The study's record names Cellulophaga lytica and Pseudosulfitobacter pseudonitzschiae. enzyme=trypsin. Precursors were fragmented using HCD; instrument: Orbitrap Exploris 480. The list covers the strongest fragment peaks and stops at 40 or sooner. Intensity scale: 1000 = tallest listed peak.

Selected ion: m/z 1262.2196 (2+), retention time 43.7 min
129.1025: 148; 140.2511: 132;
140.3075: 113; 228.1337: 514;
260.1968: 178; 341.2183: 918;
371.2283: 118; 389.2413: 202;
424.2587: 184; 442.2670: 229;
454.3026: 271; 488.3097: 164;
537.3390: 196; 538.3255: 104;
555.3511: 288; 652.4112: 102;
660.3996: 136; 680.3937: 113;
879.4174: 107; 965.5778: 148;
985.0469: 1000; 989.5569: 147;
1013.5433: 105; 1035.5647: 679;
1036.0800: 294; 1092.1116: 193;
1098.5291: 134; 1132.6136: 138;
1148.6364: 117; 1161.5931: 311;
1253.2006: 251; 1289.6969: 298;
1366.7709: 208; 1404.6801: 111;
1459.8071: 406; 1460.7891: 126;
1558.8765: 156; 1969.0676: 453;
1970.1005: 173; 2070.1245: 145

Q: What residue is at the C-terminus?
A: K (lysine).

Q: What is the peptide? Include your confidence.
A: {"INLITPAEIVGLKGDDTLTAVEIK": "99%"}

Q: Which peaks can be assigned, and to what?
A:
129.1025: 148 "y1-H2O"; 140.2511: 132 "n/a";
140.3075: 113 "n/a"; 228.1337: 514 "b2";
260.1968: 178 "y2"; 341.2183: 918 "b3";
371.2283: 118 "y3-H2O"; 389.2413: 202 "y3";
424.2587: 184 "n/a"; 442.2670: 229 "int. NLIT";
454.3026: 271 "b4"; 488.3097: 164 "y4";
537.3390: 196 "b5-H2O"; 538.3255: 104 "b5-NH3";
555.3511: 288 "b5"; 652.4112: 102 "b6";
660.3996: 136 "y6"; 680.3937: 113 "n/a";
879.4174: 107 "n/a"; 965.5778: 148 "b9";
985.0469: 1000 "y19(2+)"; 989.5569: 147 "y9";
1013.5433: 105 "n/a"; 1035.5647: 679 "y20(2+)";
1036.0800: 294 "n/a"; 1092.1116: 193 "y21(2+)";
1098.5291: 134 "n/a"; 1132.6136: 138 "b22(2+)";
1148.6364: 117 "y22(2+)"; 1161.5931: 311 "y11";
1253.2006: 251 "parent-H2O(2+)"; 1289.6969: 298 "y12";
1366.7709: 208 "n/a"; 1404.6801: 111 "n/a";
1459.8071: 406 "y14"; 1460.7891: 126 "n/a";
1558.8765: 156 "y15"; 1969.0676: 453 "y19";
1970.1005: 173 "n/a"; 2070.1245: 145 "y20"

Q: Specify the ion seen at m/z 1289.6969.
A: m/z: 1289.6969 | Ion: y12 | Description: the last 12 residues (KGDDTLTAVEIK), charge 1+